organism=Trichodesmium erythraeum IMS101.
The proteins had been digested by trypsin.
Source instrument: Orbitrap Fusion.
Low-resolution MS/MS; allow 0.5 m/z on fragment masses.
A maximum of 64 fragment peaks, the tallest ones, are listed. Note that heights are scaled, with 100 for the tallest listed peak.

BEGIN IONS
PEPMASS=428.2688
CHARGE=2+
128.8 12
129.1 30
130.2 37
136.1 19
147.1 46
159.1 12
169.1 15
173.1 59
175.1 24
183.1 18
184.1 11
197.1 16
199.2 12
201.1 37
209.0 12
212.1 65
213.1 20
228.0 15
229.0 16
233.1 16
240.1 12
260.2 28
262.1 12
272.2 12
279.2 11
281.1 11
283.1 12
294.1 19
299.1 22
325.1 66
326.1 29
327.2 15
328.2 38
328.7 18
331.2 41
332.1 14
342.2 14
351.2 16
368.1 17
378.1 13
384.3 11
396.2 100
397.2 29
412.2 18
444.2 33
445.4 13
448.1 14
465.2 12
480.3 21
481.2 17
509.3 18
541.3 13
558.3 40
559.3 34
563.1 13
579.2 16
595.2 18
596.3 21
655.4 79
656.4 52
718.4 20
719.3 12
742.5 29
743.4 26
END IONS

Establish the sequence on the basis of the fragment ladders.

Converting the precursor at m/z 428.2688 (2+) to neutral mass gives 854.523 Da.

The y-ion series, read from the C-terminus, with a start of 19.018 (water plus a proton):
y1 147.1: +128.1 = K/Q
y2 260.2: +113.1 = L/I
y3 331.2: +71.0 = A
y4 444.2: +113.0 = L/I
y5 558.3: +114.1 = N
y6 655.4: +97.1 = P
y7 742.5: +87.1 = S
Step from the final y ion to the whole peptide (MH+): 113.0 = L/I

b series from the N-terminal end, starting value H+ (1.007):
b2 201.1: +200.1 = a gap, perhaps A + E, or L/I + S, or T + V
b4 412.2: +211.1 = a gap, perhaps N + P
b6 596.3: +184.1 = a gap, perhaps A + L/I, or P + S
Spacing between the final b ion and MH+ minus water: 241.2 = a gap, perhaps K/Q + L/I

Result: ISPNIALK, 854.523 Da (calculated). The ladders do not distinguish L from I or K from Q.

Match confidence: high, 99%
Fragment assignments:
  129.1 y1-H2O
  147.1 y1
  173.1 a2
  183.1 b2-H2O
  201.1 b2
  260.2 y2
  328.2 y6++
  331.2 y3
  412.2 b4
  444.2 y4
  445.4 y4 isotope
  541.3 y5-NH3
  558.3 y5
  596.3 b6
  655.4 y6
  742.5 y7